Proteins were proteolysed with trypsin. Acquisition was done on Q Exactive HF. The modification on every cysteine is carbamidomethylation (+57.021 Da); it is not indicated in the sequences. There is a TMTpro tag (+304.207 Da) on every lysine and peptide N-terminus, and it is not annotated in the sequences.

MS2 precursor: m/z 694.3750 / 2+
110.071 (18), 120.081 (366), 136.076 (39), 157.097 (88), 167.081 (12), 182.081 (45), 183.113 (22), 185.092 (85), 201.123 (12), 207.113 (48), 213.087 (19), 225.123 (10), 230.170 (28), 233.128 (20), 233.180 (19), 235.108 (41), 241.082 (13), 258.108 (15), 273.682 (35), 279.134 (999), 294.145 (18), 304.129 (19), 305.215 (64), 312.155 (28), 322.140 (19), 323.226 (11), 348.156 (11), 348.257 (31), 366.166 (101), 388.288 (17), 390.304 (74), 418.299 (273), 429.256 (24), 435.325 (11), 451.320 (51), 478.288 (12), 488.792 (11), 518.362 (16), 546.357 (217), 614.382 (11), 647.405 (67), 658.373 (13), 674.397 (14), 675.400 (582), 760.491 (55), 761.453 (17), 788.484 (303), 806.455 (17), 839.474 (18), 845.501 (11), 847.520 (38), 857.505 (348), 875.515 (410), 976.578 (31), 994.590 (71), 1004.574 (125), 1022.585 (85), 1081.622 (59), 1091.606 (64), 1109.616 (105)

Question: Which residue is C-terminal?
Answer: Y, that is, tyrosine.

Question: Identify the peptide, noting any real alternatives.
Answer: IQELSFSPY
P(correct): 99%

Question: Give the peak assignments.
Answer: imm. F = 120.081; imm. Y = 136.076; int. SP-CO = 157.097; int. SP-H2O = 167.081; y1 = 182.081; int. LS-H2O = 183.113; int. SP = 185.092; int. LS = 201.123; int. SF-CO = 207.113; int. SF = 235.108; int. QE = 258.108; y2 = 279.134; int. SFS-H2O = 304.129; tag ion = 305.215; int. SFS = 322.140; y3-H2O = 348.156; y3 = 366.166; a1 = 390.304; b1 = 418.299; a2 = 518.362; b2 = 546.357; a3 = 647.405; b3-NH3 = 658.373; b3 = 675.400; a4 = 760.491; b4 = 788.484; a5 = 847.520; b5-H2O = 857.505; b5 = 875.515; a6 = 994.590; b6-H2O = 1004.574; b6 = 1022.585; a7 = 1081.622; b7-H2O = 1091.606; b7 = 1109.616

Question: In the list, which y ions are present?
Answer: y1, y2 and y3.

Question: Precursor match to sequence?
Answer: Computed m/z 694.3751, giving -0.1 ppm error.

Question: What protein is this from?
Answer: Huntingtin (Htt, P51111), residues 1667 to 1675.